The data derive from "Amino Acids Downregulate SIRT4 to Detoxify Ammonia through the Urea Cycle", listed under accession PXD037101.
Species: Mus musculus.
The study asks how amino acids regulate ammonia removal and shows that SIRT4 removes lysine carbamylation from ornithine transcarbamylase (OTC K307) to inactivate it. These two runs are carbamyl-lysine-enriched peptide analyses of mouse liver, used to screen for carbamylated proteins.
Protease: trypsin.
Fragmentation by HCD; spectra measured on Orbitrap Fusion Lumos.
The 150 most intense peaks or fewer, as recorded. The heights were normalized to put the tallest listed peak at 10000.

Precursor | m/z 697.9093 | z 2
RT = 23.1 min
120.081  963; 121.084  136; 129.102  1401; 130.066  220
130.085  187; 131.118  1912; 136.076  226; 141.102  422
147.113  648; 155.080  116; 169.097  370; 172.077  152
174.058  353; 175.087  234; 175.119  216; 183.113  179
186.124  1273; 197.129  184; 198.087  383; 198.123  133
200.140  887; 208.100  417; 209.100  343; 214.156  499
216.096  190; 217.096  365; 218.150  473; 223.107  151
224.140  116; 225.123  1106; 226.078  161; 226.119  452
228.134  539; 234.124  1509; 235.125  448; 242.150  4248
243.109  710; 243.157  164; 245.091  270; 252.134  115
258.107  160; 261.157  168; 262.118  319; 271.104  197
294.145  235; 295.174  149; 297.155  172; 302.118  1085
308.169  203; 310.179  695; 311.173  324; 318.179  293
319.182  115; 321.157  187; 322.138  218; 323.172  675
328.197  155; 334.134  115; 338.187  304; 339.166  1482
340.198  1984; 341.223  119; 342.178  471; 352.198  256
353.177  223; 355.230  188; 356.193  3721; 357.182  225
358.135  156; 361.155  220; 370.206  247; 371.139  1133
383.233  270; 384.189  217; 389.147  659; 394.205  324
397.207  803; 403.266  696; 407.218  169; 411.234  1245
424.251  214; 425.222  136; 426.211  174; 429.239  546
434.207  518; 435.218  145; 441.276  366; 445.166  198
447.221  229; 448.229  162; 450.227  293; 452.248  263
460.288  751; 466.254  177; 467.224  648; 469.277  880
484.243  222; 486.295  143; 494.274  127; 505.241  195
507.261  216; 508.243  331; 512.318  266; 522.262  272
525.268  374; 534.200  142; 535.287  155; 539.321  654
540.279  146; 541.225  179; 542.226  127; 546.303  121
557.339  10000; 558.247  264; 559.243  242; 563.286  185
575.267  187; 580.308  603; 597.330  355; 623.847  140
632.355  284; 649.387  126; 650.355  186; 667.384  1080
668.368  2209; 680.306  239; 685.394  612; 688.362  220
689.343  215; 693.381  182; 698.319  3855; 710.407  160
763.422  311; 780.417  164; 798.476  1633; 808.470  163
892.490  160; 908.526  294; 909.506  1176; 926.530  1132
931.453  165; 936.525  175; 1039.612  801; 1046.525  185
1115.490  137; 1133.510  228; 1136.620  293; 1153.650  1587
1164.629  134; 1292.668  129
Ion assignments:
ion	m/z
y1-18	129.102
y1-17	130.085
y1	147.113
int(PG)	155.080
int(QP-28)	198.123
y2-18	200.140
a2	214.156
y2	218.150
b2-18	224.140
b2-17	225.123
int(QP)	226.119
int(NL)	228.134
b2	242.150
int(QN)	243.109
a3	328.197
b3-18	338.187
b3-17	339.166
int(PGK[Carbamidomethyl])	340.198
b3	356.193
int(QLQ)	370.206
y3	403.266
int(PGK[Carbamidomethyl]A)	411.234
b4-17	452.248
y4	460.288
b4	469.277
y5	557.339
b5-17	580.308
b5	597.330
y6-17	668.368
y6	685.394
b6-17	693.381
b6	710.407
y7	798.476
y8-17	909.506
y8	926.530
y9	1039.612
y10	1153.650
First choice: LQNLQLQPGK[Carbamidomethyl]AK
Match confidence: very likely, 90%
PTMs: carbamidomethylation on K10; Chemical formula: C61H107N19O18; Precursor mass error: -0.1 ppm; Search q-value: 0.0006; Taxon: Mus musculus; Neutral mass: 1393.804 Da